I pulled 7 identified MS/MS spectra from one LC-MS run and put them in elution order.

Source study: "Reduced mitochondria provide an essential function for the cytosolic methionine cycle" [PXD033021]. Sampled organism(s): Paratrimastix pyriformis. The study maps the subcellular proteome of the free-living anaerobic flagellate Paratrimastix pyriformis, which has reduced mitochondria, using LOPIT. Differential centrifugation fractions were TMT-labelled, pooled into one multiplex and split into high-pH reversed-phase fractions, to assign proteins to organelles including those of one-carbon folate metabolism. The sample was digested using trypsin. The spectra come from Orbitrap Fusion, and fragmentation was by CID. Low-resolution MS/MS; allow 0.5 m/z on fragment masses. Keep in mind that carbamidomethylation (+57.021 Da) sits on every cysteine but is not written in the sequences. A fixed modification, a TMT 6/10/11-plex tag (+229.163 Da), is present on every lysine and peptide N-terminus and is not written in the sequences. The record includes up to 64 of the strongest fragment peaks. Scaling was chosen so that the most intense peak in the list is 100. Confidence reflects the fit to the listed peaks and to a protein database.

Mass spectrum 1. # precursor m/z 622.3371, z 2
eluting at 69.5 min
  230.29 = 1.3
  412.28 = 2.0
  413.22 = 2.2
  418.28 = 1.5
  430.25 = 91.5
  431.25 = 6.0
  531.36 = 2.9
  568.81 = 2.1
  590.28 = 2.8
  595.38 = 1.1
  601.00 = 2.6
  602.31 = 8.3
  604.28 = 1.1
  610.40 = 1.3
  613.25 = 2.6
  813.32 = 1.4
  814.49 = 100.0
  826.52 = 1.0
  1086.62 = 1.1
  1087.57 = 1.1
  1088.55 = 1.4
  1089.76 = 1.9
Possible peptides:
1. GMLAPDPSAR [0.90]
Calculated monoisotopic mass: 1242.6593 Da
Matched intensity: 91%
Cleavages seen: 4 of 9
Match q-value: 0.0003
Taxon: Paratrimastix pyriformis
Measured neutral mass: 1242.660 Da
Peak identities:
413.22	y4-NH3
418.28	b2
430.25	y4
431.25	y4+i
531.36	b3
602.31	b4
613.25	precursor-H2O^2
814.49	b6

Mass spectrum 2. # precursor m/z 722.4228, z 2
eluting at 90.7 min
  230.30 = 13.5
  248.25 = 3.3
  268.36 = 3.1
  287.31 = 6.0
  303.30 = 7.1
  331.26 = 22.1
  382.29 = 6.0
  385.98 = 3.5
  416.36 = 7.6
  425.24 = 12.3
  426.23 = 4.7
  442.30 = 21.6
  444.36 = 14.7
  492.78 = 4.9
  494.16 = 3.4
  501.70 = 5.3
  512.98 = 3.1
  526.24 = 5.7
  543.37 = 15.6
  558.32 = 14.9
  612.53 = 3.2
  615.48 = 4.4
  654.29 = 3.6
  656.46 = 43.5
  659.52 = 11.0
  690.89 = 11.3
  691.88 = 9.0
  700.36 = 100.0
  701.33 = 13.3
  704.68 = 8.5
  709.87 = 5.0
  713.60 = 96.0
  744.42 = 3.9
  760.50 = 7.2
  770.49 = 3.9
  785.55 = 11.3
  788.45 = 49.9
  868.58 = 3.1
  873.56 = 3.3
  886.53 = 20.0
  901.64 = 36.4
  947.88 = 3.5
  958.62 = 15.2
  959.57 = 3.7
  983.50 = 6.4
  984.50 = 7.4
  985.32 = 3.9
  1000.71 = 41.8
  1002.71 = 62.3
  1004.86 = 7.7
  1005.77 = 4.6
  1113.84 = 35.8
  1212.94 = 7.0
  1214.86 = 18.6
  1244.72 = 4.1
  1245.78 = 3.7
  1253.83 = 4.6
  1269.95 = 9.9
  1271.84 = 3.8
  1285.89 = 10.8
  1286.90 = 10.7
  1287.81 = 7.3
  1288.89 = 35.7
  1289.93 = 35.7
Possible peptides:
1. TINTEITPLGR [0.99]
Calculated monoisotopic mass: 1442.8296 Da
Matched intensity: 58%
Cleavages seen: 8 of 10
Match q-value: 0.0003
Taxon: Paratrimastix pyriformis
Measured neutral mass: 1442.831 Da
Peak identities:
303.30	a1
331.26	b1
416.36	a2
425.24	y4-NH3
426.23	y4-NH3+i
442.30	y4
444.36	b2
543.37	y5
558.32	b3
656.46	y6
659.52	b4
713.60	precursor-H2O^2
760.50	a5
770.49	b5-H2O
785.55	y7
788.45	b5
868.58	y8-H2O
873.56	a6
886.53	y8
901.64	b6
983.50	y9-NH3
1000.71	y9
1002.71	b7
1113.84	y10
1269.95	b10

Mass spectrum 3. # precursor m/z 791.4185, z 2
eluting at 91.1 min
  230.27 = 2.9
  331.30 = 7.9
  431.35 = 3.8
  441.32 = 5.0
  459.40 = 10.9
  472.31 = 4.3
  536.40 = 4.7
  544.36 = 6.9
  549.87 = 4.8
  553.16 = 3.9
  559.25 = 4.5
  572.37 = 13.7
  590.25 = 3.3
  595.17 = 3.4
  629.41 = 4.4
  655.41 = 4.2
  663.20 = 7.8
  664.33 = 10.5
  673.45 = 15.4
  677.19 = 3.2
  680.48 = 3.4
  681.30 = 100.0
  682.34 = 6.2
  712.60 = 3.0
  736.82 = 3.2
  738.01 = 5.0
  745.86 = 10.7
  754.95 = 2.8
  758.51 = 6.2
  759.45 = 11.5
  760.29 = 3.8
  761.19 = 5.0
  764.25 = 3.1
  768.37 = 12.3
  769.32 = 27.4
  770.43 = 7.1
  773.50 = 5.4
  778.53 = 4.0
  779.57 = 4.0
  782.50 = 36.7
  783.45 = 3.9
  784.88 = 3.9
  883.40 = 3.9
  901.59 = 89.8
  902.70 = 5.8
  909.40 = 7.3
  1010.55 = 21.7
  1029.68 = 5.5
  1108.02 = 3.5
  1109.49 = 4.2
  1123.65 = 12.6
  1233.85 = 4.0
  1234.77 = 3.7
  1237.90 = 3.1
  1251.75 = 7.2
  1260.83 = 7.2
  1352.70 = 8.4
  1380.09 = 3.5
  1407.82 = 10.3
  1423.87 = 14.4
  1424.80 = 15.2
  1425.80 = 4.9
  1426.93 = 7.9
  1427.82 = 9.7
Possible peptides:
1. TQLTIDQCAFR [0.99]
Calculated monoisotopic mass: 1580.8184 Da
Matched intensity: 60%
Cleavages seen: 8 of 10
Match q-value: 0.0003
Taxon: Paratrimastix pyriformis
Measured neutral mass: 1580.822 Da
Peak identities:
331.30	b1
431.35	a2
441.32	b2-H2O
459.40	b2
536.40	y4-NH3
544.36	a3
572.37	b3
655.41	b4-H2O
664.33	y5-NH3
673.45	b4
681.30	y5
682.34	y5+i
782.50	precursor-H2O^2
901.59	b6
902.70	b6+i
1010.55	y8
1029.68	b7
1123.65	y9
1251.75	y10
1260.83	b9
1407.82	b10

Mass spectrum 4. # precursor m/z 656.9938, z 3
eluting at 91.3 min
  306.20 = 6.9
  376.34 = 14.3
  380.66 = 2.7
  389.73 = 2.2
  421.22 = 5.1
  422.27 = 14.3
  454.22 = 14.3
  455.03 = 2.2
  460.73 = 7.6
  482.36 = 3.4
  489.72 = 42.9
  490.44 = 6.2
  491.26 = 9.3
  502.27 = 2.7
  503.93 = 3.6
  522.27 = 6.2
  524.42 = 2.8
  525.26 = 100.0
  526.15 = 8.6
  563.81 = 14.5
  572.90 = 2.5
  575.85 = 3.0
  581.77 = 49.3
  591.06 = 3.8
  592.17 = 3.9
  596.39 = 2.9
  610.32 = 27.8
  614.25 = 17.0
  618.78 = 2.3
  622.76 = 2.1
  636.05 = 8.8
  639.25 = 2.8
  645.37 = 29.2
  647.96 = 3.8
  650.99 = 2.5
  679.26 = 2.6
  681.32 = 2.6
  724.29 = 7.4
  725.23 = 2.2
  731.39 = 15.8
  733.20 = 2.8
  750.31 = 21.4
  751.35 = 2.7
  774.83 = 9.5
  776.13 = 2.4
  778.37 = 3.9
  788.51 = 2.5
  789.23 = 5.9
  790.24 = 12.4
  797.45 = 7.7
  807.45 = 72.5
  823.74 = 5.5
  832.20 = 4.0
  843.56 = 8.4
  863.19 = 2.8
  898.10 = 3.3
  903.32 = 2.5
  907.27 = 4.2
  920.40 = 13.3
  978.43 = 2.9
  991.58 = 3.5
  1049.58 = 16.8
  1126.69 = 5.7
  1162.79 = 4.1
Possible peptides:
1. QYASVEAAIGNNTDMR [0.99]
Calculated monoisotopic mass: 1967.9574 Da
Matched intensity: 63%
Cleavages seen: 10 of 15
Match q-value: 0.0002
Taxon: Paratrimastix pyriformis
Measured neutral mass: 1967.960 Da
Peak identities:
306.20	y2
421.22	y3
454.22	b6^2
460.73	y8^2
489.72	b7^2
522.27	y4
525.26	b8^2
581.77	b9^2
596.39	y11^2
610.32	b10^2
750.31	y6
751.35	y6+i
774.83	b13^2
778.37	b5
790.24	y7-NH3
807.45	y7
898.10	b15^2
920.40	y8
978.43	b7
991.58	y9
1049.58	b8
1162.79	b9

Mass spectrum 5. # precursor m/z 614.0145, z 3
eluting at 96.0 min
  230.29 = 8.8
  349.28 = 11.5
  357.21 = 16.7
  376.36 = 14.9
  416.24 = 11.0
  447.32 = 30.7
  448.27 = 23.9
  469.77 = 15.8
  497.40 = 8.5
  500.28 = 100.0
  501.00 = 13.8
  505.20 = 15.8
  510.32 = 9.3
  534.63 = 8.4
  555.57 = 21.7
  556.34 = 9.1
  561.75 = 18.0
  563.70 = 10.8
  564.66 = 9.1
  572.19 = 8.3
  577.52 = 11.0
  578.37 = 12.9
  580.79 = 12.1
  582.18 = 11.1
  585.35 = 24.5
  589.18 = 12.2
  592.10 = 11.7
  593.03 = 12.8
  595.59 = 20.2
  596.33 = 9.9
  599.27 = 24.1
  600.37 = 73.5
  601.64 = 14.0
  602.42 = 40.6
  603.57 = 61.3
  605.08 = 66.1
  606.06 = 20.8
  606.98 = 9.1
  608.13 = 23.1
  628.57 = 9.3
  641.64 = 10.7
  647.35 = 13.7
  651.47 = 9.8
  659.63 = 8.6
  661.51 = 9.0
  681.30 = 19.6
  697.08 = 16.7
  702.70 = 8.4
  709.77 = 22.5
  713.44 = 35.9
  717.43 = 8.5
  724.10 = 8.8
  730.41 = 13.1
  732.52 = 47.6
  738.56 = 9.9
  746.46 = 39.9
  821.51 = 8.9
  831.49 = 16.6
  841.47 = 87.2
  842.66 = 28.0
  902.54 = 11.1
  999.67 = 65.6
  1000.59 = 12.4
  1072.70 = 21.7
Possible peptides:
1. IAGELQPAVFHVSSR [0.99]
Calculated monoisotopic mass: 1839.0206 Da
Matched intensity: 47%
Cleavages seen: 9 of 14
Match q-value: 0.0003
Taxon: Paratrimastix pyriformis
Measured neutral mass: 1839.022 Da
Peak identities:
349.28	y3
416.24	y7^2
448.27	y4
469.77	b7^2
500.28	y9^2 or y14^3
585.35	y5
600.37	b4
608.13	precursor-H2O^3
628.57	b10^2
697.08	b11^2
713.44	b5
732.52	y6
746.46	b12^2
831.49	y7
841.47	b6
842.66	b6+i
902.54	y8
999.67	y9
1000.59	y9+i

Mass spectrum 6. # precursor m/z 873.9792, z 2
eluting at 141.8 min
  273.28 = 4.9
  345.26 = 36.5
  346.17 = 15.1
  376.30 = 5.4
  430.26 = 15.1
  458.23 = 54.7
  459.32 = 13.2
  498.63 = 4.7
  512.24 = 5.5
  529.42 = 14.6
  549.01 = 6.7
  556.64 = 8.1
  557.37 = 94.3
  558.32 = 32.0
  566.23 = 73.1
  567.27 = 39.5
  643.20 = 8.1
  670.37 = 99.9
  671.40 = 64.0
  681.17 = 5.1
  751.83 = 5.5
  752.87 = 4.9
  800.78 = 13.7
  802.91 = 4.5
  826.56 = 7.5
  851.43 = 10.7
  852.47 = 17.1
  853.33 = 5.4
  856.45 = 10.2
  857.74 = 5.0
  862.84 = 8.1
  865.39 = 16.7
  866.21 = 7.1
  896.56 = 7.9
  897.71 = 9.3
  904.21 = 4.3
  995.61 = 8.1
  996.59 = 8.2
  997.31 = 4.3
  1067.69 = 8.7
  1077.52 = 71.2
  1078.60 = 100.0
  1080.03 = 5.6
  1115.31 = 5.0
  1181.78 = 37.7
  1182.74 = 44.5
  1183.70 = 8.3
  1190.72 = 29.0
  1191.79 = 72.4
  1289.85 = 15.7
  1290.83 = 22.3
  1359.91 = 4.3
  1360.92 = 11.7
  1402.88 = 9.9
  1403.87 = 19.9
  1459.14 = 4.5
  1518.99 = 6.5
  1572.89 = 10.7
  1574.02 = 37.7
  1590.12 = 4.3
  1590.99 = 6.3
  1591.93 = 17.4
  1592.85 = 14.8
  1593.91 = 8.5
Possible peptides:
1. DLVLPEVADYIDR [0.99]
Calculated monoisotopic mass: 1745.9403 Da
Matched intensity: 48%
Cleavages seen: 9 of 12
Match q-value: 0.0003
Taxon: Paratrimastix pyriformis
Measured neutral mass: 1745.944 Da
Peak identities:
273.28	y2-NH3
345.26	b1
430.26	a2
458.23	b2
459.32	b2+i
529.42	a3
557.37	b3
558.32	b3+i
566.23	y4
670.37	b4
681.17	y5
851.43	y7
896.56	b6
995.61	b7
1077.52	y9
1181.78	b9
1190.72	y10
1289.85	y11
1402.88	y12
1572.89	b12

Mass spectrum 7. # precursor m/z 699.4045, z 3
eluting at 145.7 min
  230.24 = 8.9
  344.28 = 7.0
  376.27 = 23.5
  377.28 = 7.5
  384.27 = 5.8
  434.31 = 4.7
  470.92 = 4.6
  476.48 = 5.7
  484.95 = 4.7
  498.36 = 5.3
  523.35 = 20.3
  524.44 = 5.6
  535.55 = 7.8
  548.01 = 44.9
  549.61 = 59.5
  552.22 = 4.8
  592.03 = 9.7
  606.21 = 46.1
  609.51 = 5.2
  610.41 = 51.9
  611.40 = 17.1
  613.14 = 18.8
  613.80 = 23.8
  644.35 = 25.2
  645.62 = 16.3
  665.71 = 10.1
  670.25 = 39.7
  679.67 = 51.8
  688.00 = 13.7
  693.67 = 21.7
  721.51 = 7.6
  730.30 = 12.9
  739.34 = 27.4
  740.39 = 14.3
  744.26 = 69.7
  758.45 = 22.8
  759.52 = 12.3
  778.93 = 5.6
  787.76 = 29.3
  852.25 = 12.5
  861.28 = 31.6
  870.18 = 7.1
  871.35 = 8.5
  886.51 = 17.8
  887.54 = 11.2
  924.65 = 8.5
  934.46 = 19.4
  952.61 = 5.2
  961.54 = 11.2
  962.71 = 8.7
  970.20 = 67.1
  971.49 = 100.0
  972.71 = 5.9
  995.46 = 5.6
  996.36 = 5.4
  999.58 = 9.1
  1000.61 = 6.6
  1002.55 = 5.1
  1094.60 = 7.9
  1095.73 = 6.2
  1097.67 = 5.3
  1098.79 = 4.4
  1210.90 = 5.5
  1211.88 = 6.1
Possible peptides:
1. FGPRPLAELFESFK [0.99]
Calculated monoisotopic mass: 2095.1872 Da
Matched intensity: 47%
Cleavages seen: 10 of 13
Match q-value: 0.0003
Taxon: Paratrimastix pyriformis
Measured neutral mass: 2095.192 Da
Peak identities:
344.28	b4^2
376.27	y1
377.28	b1
434.31	b2
484.95	b7^2
523.35	y2
524.44	y2+i
549.61	b8^2
606.21	b9^2
610.41	y3
611.40	y3+i
679.67	b10^2
693.67	precursor-H2O^3
739.34	y4
740.39	y4+i
744.26	b11^2
787.76	b12^2
861.28	b13^2
886.51	y5
887.54	y5+i
999.58	y6
1000.61	y6+i
1097.67	b8
1098.79	b8+i